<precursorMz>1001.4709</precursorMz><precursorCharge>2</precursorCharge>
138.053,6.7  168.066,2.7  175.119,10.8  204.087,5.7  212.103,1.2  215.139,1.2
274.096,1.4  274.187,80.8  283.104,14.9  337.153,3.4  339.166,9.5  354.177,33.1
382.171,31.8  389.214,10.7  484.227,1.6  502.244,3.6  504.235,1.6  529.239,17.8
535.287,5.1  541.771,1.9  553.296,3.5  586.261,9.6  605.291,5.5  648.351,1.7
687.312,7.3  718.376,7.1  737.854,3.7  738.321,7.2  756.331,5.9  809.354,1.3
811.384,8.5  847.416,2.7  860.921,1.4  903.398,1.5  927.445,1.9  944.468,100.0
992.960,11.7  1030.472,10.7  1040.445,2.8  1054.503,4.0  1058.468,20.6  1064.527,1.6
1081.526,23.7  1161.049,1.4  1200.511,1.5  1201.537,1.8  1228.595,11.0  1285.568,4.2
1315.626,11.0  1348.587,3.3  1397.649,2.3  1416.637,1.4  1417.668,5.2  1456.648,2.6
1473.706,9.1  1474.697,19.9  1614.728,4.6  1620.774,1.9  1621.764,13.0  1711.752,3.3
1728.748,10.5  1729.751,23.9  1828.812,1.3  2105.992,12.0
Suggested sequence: [-17.0265]-QGNVFGTSFHPELTDDVR (very strong)
Modifications: cyclisation to pyroglutamate on the N-terminus
Calculated mass: 2000.9228 Da
Share of listed intensity explained: 72%
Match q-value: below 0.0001
Observed mass: 2000.927 Da
Residues whose order the peaks leave open: Q1-N3, T14-D15
Annotation:
138.053,6.7(?)  168.066,2.7(?)  175.119,10.8(y1)  204.087,5.7(?)  212.103,1.2(?)  215.139,1.2(LT internal)
274.096,1.4(?)  274.187,80.8(y2)  283.104,14.9(b3)  337.153,3.4(?)  339.166,9.5(?)  354.177,33.1(a4)
382.171,31.8(b4)  389.214,10.7(y3)  484.227,1.6(?)  502.244,3.6(?)  504.235,1.6(?)  529.239,17.8(b5)
535.287,5.1(?)  541.771,1.9(?)  553.296,3.5(?)  586.261,9.6(b6)  605.291,5.5(y5)  648.351,1.7(?)
687.312,7.3(b7)  718.376,7.1(y6)  737.854,3.7(?)  738.321,7.2(?)  756.331,5.9(b8-18)  809.354,1.3(?)
811.384,8.5(?)  847.416,2.7(y7)  860.921,1.4(?)  903.398,1.5(b9-18)  927.445,1.9(y8-17)  944.468,100.0(y8)
992.960,11.7(precursor-17^2)  1030.472,10.7(a10)  1040.445,2.8(?)  1054.503,4.0(?)  1058.468,20.6(b10)  1064.527,1.6(?)
1081.526,23.7(y9)  1161.049,1.4(?)  1200.511,1.5(?)  1201.537,1.8(?)  1228.595,11.0(y10)  1285.568,4.2(?)
1315.626,11.0(y11)  1348.587,3.3(?)  1397.649,2.3(b13)  1416.637,1.4(?)  1417.668,5.2(?)  1456.648,2.6(?)
1473.706,9.1(y13)  1474.697,19.9(?)  1614.728,4.6(?)  1620.774,1.9(y14)  1621.764,13.0(?)  1711.752,3.3(?)
1728.748,10.5(b16)  1729.751,23.9(?)  1828.812,1.3(?)  2105.992,12.0(?)

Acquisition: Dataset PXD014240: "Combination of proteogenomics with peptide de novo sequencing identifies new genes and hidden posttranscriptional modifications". Origin (species): Sordaria macrospora. Sample details: strain: R19027 (wild type); genotype: wild type; genome: PRJNA391581; material: mycelium; time: 7 days; medium: BMM liquid medium; method: trypsin digestion, pH 8. Proteins were subjected to digestion with trypsin.